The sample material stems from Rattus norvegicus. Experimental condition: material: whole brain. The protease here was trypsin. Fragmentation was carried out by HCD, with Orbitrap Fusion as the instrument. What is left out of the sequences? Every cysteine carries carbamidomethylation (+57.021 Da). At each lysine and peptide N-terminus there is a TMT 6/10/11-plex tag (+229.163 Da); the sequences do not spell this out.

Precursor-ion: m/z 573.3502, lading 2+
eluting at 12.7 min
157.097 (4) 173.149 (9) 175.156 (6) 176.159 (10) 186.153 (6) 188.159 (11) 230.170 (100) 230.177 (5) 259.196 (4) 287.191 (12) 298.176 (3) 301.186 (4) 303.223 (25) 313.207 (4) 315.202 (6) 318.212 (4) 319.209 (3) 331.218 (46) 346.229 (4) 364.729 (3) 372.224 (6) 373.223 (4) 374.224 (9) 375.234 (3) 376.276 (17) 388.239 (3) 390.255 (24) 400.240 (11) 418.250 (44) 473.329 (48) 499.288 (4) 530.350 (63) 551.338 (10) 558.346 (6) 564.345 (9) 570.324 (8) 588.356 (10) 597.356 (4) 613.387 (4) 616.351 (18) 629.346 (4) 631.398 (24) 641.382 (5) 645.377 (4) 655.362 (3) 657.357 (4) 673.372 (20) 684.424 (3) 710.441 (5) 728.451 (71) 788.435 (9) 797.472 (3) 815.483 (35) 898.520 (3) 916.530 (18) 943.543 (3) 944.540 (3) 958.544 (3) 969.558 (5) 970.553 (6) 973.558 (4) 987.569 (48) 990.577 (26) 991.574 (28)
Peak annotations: {"y1": 376.276, "y2": 473.329, "y3": 530.350, "y4": 631.398, "y5": 728.451, "y5^2+": 364.729, "y6": 815.483, "b1": 331.218, "b2": 418.250, "b4": 616.351, "b5": 673.372, "y4-18": 613.387, "y5-18": 710.441, "y6-18": 797.472, "b2-18": 400.240, "b5-18": 655.362, "a1": 303.223, "a2": 390.255, "a4": 588.356, "a5": 645.377, "parent-18^2+": 564.345, "whole tag": 230.170}
Plausible peptides:
#1 TSPTGPK (prob. 0.99)
Molecular formula: C45[13C]8H90N10[15N]2O15
Bond coverage: 6 of 6
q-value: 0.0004
Protein match: Microtubule-associated protein RP/EB family member 3 (Mapre3, Q5XIT1)
Residues: 161-167
Species: Rattus norvegicus
Observed mass: 1144.686 Da
Order taken from the database: none